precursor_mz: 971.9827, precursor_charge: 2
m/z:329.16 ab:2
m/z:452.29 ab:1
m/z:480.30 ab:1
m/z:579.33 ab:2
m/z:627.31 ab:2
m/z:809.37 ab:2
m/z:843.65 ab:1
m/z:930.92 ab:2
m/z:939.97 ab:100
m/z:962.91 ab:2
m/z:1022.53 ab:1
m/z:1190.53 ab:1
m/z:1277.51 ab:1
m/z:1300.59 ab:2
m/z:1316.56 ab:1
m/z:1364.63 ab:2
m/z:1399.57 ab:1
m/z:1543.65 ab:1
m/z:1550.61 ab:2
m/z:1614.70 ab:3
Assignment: [+229.1629]-SYVSSGEM[+15.9949]MVGGLAPGR
Confidence in the match: tentative
Lower-ranked matches: [+229.1629]-SYVSSGEMM[+15.9949]VGGLAPGR - tentative
The doubt is over which residue is modified.
Source protein: Glial fibrillary acidic protein (GFAP, P14136) | Species: Homo sapiens | Neutral mass: 1941.951 Da
Annotated peaks (top candidate): y3 = 329.16, y7 = 627.31, y14 = 1364.63, b3 = 579.33, b10 = 1316.56, b13 = 1543.65, b14 = 1614.70

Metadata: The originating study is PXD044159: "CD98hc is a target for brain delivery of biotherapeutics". Species of origin: Homo sapiens. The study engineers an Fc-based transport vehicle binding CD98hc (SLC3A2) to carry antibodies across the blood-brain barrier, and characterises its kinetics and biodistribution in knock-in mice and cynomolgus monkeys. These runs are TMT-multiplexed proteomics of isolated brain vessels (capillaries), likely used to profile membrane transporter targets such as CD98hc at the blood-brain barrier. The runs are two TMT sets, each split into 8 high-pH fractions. Enzyme used for proteolysis: trypsin. How were the spectra acquired? On Orbitrap Fusion, using CID. MS2 resolution: low (0.5 m/z tolerance).